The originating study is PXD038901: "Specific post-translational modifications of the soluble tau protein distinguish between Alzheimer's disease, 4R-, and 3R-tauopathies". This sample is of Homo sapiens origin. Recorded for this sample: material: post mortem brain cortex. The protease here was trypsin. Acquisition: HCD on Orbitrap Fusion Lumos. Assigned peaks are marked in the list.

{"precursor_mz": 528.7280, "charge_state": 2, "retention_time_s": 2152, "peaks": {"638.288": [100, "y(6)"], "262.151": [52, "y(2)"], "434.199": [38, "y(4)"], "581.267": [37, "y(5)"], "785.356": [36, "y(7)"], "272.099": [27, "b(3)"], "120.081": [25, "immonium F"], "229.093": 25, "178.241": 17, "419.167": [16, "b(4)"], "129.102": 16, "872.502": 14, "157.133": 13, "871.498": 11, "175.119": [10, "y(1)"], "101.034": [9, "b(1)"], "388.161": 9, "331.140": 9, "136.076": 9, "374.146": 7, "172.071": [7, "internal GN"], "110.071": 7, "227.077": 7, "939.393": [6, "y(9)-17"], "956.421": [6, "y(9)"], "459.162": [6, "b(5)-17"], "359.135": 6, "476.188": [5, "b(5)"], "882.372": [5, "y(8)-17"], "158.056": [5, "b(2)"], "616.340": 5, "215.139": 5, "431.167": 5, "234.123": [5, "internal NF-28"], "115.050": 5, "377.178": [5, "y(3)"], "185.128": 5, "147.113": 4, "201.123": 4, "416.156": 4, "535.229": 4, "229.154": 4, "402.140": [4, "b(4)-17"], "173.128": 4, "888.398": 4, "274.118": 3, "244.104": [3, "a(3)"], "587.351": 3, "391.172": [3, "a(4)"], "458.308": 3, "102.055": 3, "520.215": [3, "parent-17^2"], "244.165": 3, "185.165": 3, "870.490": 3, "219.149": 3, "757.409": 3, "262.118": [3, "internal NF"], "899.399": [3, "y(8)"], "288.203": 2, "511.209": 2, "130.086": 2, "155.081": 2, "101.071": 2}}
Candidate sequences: {"[+43.0058]-GGNFGFGDSR": "90%"}
PTMs: carbamylation on the N-terminus
Mass error: -0.6 ppm
Bonds covered: 9 of 9
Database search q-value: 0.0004
Protein match: Heterogeneous nuclear ribonucleoproteins A2/B1 (HNRNPA2B1, P22626)
Precursor neutral mass: 1055.441 Da
Residues the ladder does not order: none